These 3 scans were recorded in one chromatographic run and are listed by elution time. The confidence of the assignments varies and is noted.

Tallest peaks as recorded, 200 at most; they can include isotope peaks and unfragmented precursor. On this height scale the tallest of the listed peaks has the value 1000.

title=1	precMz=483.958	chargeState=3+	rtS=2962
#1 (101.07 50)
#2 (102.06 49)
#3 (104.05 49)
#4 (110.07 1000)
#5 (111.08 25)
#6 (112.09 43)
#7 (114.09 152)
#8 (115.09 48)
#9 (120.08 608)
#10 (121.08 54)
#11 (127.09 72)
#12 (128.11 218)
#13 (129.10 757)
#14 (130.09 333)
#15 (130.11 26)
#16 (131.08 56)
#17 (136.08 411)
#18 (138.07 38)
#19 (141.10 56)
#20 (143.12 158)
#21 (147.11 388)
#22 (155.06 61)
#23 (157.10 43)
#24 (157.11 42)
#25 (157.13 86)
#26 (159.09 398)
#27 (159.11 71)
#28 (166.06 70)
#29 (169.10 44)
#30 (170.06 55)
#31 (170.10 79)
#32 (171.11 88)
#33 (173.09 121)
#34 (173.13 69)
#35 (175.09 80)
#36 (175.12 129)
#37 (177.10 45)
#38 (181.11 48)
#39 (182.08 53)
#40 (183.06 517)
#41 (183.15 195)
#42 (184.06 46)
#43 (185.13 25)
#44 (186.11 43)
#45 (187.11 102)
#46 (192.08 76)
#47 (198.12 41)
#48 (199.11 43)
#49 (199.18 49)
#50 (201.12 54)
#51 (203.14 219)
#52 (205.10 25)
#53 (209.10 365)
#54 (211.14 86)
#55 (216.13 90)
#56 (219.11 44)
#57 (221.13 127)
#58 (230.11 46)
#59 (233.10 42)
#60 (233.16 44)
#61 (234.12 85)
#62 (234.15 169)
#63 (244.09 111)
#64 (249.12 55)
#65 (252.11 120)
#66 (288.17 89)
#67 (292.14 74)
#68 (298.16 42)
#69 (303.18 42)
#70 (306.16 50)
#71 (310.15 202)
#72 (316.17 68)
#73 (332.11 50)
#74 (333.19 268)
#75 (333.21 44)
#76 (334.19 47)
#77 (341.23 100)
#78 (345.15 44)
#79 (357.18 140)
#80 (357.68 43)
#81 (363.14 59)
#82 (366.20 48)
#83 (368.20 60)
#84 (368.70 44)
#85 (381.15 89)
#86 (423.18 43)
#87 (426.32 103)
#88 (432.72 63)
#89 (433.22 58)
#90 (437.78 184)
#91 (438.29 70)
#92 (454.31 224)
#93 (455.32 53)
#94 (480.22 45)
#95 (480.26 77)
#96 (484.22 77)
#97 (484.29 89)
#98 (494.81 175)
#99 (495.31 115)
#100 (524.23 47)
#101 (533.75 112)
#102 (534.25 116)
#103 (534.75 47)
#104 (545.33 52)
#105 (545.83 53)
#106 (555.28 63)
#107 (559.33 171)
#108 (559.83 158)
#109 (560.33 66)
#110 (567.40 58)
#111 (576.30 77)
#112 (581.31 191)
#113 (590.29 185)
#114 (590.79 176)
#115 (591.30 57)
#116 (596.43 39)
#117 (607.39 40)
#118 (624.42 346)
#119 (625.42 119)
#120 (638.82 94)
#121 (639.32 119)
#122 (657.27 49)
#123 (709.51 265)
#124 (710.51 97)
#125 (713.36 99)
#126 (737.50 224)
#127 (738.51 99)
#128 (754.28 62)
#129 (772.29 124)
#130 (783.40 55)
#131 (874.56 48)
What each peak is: 147.11 is y1 +K | 234.15 is y2 +S | 333.21 is y3 +V | 576.30 is y5 +NE | 713.36 is y6 +H | 357.18 is y6 2+ | 341.23 is b3 +RLA | 454.31 is b4 +I | 567.40 is b5 +L | 624.42 is b6 +G | 737.50 is b7 +I | 874.56 is b8 +H | 437.78 is b8 2+ | 494.81 is b9 2+ +N | 559.33 is b10 2+ +E | 129.10 is y1-H2O | 130.09 is y1-NH3 | 216.13 is y2-H2O | 127.09 is b2-NH3 2+ | 607.39 is b6-NH3 | 426.32 is a4 | 596.43 is a6 | 709.51 is a7 | 363.14 is HNE-H2O internal | 381.15 is HNE internal | 480.22 is HNEV internal | 102.06 is immonium E | 110.07 is immonium H | 112.09 is immonium R-NH3 | 111.08 is immonium H 13C | 130.11 is y1-H2O 13C | 357.68 is y6 2+ 13C | 438.29 is b8 2+ 13C | 455.32 is b4 13C | 495.31 is b9 2+ 13C | 559.83 is b10 2+ 13C | 560.33 is b10 2+ 13C2 | 625.42 is b6 13C | 710.51 is a7 13C | 738.51 is b7 13C
Sequence: RLAILGIHNEVSK
Conf.: very strong, 99%
Residues the ladder does not order: R1-A3

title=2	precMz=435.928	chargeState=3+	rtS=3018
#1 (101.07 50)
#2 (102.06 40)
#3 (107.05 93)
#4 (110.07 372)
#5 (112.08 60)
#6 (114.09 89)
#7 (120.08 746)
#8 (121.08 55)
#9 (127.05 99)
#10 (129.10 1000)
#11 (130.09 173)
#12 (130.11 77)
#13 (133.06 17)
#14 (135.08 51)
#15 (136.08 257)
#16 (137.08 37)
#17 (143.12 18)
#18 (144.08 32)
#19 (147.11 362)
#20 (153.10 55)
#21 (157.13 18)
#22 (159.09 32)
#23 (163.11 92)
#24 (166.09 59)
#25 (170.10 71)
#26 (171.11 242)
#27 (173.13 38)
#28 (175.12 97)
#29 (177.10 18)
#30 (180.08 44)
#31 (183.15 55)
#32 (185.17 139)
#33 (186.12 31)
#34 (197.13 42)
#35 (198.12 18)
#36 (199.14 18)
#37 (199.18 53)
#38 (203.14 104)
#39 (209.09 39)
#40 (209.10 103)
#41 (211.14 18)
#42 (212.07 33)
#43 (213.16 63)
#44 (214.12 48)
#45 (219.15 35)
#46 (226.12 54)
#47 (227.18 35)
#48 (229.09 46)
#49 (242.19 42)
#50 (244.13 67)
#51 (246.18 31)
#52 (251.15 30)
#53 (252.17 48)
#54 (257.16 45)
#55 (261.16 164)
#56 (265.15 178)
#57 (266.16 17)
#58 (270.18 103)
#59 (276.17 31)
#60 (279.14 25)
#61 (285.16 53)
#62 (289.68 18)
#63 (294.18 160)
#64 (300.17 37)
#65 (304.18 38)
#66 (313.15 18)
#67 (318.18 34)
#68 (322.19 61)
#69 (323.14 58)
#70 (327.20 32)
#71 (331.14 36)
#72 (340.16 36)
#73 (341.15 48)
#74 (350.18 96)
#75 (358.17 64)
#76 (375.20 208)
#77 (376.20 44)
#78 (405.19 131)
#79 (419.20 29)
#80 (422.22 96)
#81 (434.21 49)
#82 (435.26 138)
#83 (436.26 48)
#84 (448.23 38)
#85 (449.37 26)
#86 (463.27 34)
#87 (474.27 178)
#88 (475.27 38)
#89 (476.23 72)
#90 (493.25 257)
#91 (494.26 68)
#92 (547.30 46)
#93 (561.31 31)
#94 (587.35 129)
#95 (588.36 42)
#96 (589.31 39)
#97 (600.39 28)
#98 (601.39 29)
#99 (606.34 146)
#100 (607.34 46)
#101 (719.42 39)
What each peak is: 147.11 is y1 +K | 261.16 is y2 +N | 375.20 is y3 +N | 474.27 is y4 +V | 587.35 is y5 +L | 294.18 is y5 2+ | 285.16 is b2 +[Carbamidomethyl]-NL | 422.22 is b3 +H | 493.25 is b4 +A | 606.34 is b5 +L | 719.42 is b6 +I | 129.10 is y1-H2O | 130.09 is y1-NH3 | 244.13 is y2-NH3 | 358.17 is y3-NH3 | 405.19 is b3-NH3 | 476.23 is b4-NH3 | 589.31 is b5-NH3 | 144.08 is a1 | 257.16 is a2 | 322.19 is LHA internal | 327.20 is LVN internal | 110.07 is immonium H | 130.11 is y1-H2O 13C | 376.20 is y3 13C | 475.27 is y4 13C | 494.26 is b4 13C | 588.36 is y5 13C | 607.34 is b5 13C
Sequence: [Carbamidomethyl]-NLHALILVNNK
Conf.: weak, 60%
Also possible: NLH[Carbamidomethyl]ALILVNNK [very weak, 5%]
The peaks do not settle the modification site.

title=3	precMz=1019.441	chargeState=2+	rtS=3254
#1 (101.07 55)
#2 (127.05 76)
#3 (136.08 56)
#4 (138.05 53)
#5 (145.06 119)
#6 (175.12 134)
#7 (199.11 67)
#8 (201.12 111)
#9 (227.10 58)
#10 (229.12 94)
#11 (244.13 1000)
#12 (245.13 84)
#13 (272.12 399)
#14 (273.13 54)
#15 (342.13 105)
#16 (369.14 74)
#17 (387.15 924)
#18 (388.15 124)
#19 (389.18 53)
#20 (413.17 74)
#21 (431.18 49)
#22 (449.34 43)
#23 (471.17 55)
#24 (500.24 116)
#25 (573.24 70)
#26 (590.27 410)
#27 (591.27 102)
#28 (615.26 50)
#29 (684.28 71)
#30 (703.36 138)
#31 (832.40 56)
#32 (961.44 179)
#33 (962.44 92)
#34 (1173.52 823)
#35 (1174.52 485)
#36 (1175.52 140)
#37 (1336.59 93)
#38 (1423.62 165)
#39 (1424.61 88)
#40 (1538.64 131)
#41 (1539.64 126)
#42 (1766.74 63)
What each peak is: 175.12 is y1 +R | 590.27 is y5 | 703.36 is y6 +L | 832.40 is y7 +E | 961.44 is y8 +E | 1173.52 is y10 +PD | 1336.59 is y11 +Y | 1423.62 is y12 +S | 1538.64 is y13 +D | 1766.74 is y15 +DI | 272.12 is b2 +[Carbamidomethyl]-DV | 387.15 is b3 +D | 500.24 is b4 +I | 615.26 is b5 +D | 573.24 is y5-NH3 | 369.14 is b3-H2O | 684.28 is b6-H2O | 145.06 is a1 | 244.13 is a2 | 201.12 is DI-CO internal | 229.12 is DI internal | 342.13 is PDE internal | 431.18 is DIDS internal | 471.17 is PDEE internal | 136.08 is immonium Y | 245.13 is a2 13C | 273.13 is b2 13C | 388.15 is b3 13C | 591.27 is y5 13C | 962.44 is y8 13C | 1174.52 is y10 13C | 1175.52 is y10 13C2 | 1424.61 is y12 13C | 1539.64 is y13 13C
Sequence: [Carbamidomethyl]-DVDIDSYPDEELPC[Carbamidomethyl]SAR
Conf.: moderate, 65%
Also possible: D[Carbamidomethyl]VDIDSYPDEELPC[Carbamidomethyl]SAR [very weak, 5%]
The peaks do not settle the modification site.

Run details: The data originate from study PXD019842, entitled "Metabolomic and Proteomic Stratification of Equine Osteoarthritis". Material from Equus caballus was analysed. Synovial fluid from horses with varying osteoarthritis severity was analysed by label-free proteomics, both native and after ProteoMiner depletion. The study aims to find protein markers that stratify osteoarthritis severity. Recorded for this sample: material: synovial fluid; extract: ProteoMiner depleted. Peptides were produced with trypsin as the protease. The instrument in this experiment was Q Exactive.